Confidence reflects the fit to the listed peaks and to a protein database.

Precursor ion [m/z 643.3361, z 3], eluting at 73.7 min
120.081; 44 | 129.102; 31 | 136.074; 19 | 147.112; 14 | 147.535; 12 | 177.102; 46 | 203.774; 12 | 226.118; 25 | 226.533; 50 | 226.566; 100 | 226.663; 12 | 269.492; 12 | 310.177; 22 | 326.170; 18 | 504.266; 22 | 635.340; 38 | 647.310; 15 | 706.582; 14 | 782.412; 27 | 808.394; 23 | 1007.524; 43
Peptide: GFSKYPQLPQFPEVYK
Confidence in the match: 90%
Precursor mass error: -0.8 ppm
Intensity explained: 62%
Neutral mass: 1926.986 Da
Order taken from the database: G1-Q7, P9-Q10, P12-V14
Fragment assignments:
immonium F 120.081
y1-H2O 129.102
immonium Y 136.074
y1 147.112
a2 177.102
internal PQ 226.118
y2 310.177
internal PEV 326.170
y8++ 504.266
y5 635.340
y6 782.412
b7 808.394
y8 1007.524

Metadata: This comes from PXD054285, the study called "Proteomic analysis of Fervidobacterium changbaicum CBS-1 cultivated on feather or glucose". Source species: Fervidobacterium changbaicum. The sample: strain: CBS-1; genome: CP026721. The peptides result from digestion with trypsin. Instrument of acquisition: Orbitrap Exploris 480.